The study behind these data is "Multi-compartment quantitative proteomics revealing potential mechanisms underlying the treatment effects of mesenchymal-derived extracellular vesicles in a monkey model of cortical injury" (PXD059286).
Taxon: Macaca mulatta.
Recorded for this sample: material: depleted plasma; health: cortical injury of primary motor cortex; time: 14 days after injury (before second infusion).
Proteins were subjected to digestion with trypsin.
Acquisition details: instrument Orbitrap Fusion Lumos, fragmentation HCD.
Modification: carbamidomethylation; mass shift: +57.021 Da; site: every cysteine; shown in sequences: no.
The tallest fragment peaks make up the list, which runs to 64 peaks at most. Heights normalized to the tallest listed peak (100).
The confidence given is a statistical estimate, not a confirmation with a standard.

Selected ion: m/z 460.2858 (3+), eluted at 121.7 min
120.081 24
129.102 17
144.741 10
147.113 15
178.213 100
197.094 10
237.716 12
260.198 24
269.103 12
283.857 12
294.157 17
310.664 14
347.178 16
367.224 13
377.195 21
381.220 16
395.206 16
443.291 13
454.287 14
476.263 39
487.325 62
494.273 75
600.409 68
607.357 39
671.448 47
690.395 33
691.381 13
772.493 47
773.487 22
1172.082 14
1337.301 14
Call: HGVTVLTALGGILK [confident, 98%]
Mods: none
Formula: C63H111N17O17
Monoisotopic mass: 1377.8344 Da
Precursor mass error: +0.9 ppm
Bonds covered: 9 of 13
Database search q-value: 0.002
Precursor neutral mass: 1377.836 Da
Assigned peaks:
y1: 147.113
y2: 260.198
y5: 487.325
y6: 600.409
y7: 671.448
y8: 772.493
y9^2: 443.291
b3: 294.157
b4: 395.206
b5: 494.273
b6: 607.357
y1-18: 129.102
b4-18: 377.195
b5-18: 476.263
b7-18: 690.395
b8-18^2: 381.220
p-18^3: 454.287